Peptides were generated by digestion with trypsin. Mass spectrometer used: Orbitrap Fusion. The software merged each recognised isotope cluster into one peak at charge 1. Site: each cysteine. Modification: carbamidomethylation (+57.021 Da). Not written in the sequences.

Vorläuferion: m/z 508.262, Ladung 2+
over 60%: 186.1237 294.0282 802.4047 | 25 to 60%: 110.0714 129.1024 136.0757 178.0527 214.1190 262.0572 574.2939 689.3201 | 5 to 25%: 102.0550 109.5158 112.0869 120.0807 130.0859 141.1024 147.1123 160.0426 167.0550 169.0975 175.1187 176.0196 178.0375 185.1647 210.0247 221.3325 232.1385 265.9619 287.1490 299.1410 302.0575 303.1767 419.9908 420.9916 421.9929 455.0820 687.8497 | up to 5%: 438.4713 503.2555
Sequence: NVIDAAEAGR (high)
Modifications: none
Formula: C41H70N14O16
Bonds covered: 7 of 9
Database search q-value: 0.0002
Measured neutral mass: 1014.509 Da
Order not shown by the fragments: N1-V2, A6-E7
Fragment assignments: imm(E) 102.0550, imm(R-NH3) 112.0869, y1 175.1187, a2 186.1237, b2 214.1190, y2 232.1385, y3 303.1767, y5 503.2555, y6 574.2939, y7 689.3201, y8 802.4047